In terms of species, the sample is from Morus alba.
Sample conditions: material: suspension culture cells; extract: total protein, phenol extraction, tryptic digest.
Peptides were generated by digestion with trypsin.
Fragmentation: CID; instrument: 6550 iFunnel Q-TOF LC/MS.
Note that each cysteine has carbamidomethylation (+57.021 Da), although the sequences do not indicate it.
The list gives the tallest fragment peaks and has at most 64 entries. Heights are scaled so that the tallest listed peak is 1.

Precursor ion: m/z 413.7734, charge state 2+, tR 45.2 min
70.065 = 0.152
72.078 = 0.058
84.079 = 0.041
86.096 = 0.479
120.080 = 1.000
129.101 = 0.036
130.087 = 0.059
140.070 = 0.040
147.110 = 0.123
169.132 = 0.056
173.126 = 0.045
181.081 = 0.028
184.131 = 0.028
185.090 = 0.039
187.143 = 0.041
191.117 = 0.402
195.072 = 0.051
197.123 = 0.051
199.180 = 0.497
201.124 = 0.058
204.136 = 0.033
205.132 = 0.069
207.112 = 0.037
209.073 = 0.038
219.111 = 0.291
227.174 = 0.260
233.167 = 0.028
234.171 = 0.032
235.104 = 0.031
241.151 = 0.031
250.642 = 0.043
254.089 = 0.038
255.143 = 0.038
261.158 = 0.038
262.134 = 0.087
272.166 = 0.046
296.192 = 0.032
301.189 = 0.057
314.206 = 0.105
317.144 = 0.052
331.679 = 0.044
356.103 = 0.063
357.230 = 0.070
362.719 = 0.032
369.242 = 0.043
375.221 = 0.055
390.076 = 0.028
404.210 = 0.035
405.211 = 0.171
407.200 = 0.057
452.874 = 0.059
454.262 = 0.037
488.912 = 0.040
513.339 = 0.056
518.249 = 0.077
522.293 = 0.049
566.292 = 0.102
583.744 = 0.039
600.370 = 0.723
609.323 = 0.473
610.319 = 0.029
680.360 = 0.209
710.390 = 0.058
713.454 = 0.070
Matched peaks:
immonium P: 70.07
immonium V: 72.08
immonium K-NH3: 84.08
immonium L/I: 86.10
y1-H2O: 129.10
y1-NH3: 130.09
y1: 147.11
a2: 199.18
y2: 204.14
b2: 227.17
b3-H2O: 296.19
b3: 314.21
y7²⁺: 357.23
y5: 513.34
y6: 600.37
y7: 713.45
Best hit: LISPVIGK
Certainty: very high, 98%
Elemental formula: C39H71N9O10
Monoisotopic mass: 825.5324 Da
Error: -0.2 ppm
Intensity explained: 38%
Bonds covered: 5 of 7
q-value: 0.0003
Source protein: Thioredoxin O1 (L484_009848, W9R4T1)
Location: 84-91
Measured neutral mass: 825.532 Da